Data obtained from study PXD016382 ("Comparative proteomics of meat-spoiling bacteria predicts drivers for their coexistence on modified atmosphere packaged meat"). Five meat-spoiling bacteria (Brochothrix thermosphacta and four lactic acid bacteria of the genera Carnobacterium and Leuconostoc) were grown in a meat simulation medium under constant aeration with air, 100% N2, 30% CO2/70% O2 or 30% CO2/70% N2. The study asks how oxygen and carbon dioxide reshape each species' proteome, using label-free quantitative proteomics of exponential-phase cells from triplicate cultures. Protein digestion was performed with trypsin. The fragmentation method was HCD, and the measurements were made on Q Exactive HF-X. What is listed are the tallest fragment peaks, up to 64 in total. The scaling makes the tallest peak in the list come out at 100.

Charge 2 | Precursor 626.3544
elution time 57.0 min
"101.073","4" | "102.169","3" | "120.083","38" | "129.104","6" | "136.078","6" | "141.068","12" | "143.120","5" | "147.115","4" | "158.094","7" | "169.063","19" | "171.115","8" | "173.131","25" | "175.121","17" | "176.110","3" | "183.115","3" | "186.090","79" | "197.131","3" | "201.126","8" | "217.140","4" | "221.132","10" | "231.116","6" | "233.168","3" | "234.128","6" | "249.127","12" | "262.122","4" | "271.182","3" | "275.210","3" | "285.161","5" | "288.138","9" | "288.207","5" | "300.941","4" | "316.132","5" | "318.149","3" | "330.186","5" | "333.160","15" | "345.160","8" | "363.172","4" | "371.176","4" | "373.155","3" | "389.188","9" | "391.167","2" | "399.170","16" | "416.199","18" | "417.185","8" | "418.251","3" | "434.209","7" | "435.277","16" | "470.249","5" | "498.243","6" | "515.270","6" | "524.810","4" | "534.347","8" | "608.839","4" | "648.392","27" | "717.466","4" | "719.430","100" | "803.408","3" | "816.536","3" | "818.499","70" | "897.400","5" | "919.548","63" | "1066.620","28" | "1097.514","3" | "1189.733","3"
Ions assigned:
175.12: y(1)
288.21: y(2)
435.28: y(3)
534.35: y(4)
648.39: y(5)
719.43: y(6)
818.50: y(7)
919.55: y(8)
1066.62: y(9)
186.09: b(2)
333.16: b(3)
434.21: b(4)
271.18: y(2)-NH3
418.25: y(3)-NH3
524.81: y(9)-H2O++
169.06: b(2)-NH3
316.13: b(3)-NH3
416.20: b(4)-H2O
417.19: b(4)-NH3
515.27: b(5)-H2O
158.09: a(2)
143.12: int(VA-CO)
171.12: int(VA)
173.13: int(TV-CO)
183.12: int(TV-H2O)
201.13: int(TV)
221.13: int(FT-CO)
231.12: int(FT-H2O)
234.13: int(NF-CO)
249.13: int(FT)
262.12: int(NF)
285.16: int(VAN)
345.16: int(NFT-H2O)
363.17: int(NFT)
120.08: imm(F)
Candidate: ANFTVANVFLR - 99%
Modified residues: none | Chemical formula: C58H90N16O15 | Calculated monoisotopic mass: 1250.6772 Da | Precursor error: +13.6 ppm | Backbone bonds with an ion: 9 of 10 | Source protein: Uncharacterized protein (CNY62_02905, A0A291BW23) | Location: 385-395 | Taxon: Brochothrix thermosphacta | Residues whose order the peaks leave open: A1-N2